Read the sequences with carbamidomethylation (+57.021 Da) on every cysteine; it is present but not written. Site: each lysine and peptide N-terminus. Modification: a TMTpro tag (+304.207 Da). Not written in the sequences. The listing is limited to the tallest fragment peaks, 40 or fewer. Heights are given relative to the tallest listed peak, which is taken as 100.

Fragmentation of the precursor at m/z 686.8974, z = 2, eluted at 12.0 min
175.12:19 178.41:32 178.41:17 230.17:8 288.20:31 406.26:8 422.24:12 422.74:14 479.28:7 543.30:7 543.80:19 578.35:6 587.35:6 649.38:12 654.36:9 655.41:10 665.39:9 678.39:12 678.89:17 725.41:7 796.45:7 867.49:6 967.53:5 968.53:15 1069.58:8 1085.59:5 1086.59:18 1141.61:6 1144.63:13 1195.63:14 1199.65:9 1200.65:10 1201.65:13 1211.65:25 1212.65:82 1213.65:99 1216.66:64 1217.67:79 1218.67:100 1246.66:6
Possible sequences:
1. TTAAHGLELR (very likely, 90%)
Elemental formula: C53[13C]7H102N16[15N]2O18; Precursor mass error: +0.5 ppm; Bond coverage: 7 of 9; From protein: Asparagine synthetase [glutamine-hydrolyzing] (ASNS, P08243); Position in protein: 408-417; Order not fixed by the main ion series: T2-A3, L7-E8
Matched peaks: 175.12 (y1), 288.20 (y2), 406.26 (b1), 422.24 (b6++), 543.30 (b8++), 578.35 (b3), 587.35 (y5), 649.38 (b4), 967.53 (y9), 1085.59 (b8)

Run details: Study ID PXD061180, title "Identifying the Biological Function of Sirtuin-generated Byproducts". Source organism: Homo sapiens. Sample conditions: strain: HCT116; material: cell lysate; extract: soluble fraction after 48-58 °C heat gradient; multiplexed treatments: water control, O-acetyl-ADP-ribose, ADP-ribose, nicotinamide, NAD, AMP (1 mM each). Peptides were generated by digestion with trypsin. Instrument: Orbitrap Fusion Lumos (fragmentation by HCD).